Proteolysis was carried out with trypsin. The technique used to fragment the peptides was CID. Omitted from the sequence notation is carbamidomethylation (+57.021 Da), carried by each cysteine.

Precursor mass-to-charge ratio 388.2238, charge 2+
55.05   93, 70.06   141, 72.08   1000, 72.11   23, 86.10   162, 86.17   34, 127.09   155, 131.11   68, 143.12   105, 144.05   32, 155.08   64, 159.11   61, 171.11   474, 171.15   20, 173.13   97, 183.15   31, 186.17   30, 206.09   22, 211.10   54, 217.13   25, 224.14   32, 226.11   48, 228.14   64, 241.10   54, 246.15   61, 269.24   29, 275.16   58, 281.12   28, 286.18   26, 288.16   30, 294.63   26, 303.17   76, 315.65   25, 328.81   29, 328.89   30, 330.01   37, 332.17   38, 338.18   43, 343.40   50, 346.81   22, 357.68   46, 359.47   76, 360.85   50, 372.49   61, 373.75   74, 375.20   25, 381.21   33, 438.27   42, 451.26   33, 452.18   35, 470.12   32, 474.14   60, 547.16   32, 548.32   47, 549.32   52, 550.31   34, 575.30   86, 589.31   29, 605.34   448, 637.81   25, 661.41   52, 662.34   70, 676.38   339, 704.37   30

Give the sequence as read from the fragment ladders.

Converting the precursor at m/z 388.2238 (2+) to neutral mass gives 774.433 Da.

From the C-terminus, the y series, with water plus one proton (19.018) as its origin:
y2 338.18: +319.16 = a gap (could be R + Y, in either order)
y3 451.26: +113.08 = L/I
y4 548.32: +97.06 = P
y5 605.34: +57.02 = G
y6 676.38: +71.04 = A
Between the last y ion and the whole peptide (MH+): 99.06 = V

b ions in order from the N-terminus, measured from a proton (1.007):
b2 171.11: +170.10 = a gap (could be A + V, or G + L/I, in either order)
b3 228.14: +57.03 = G
b5 438.27: +210.13 = a gap (could be L/I + P, in either order)
Spacing between the final b ion and MH+ minus water: 319.16 = a gap (could be R + Y, in either order)

That gives VAGPL<319.16>; these steps do not settle the rest. I and L are not distinguished.

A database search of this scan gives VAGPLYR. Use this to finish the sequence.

Gap 319.16 -> YR (319.164)
The peptide's calculated mass is 774.439 Da.

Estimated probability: 0.90
Explained peaks:
70.06: P immonium
72.08: V immonium
86.10: L/I immonium
127.09: internal GP-CO
143.12: a2
155.08: internal GP
171.11: b2
228.14: b3
303.17: y5²⁺
338.18: y2
438.27: b5
451.26: y3
548.32: y4
605.34: y5
676.38: y6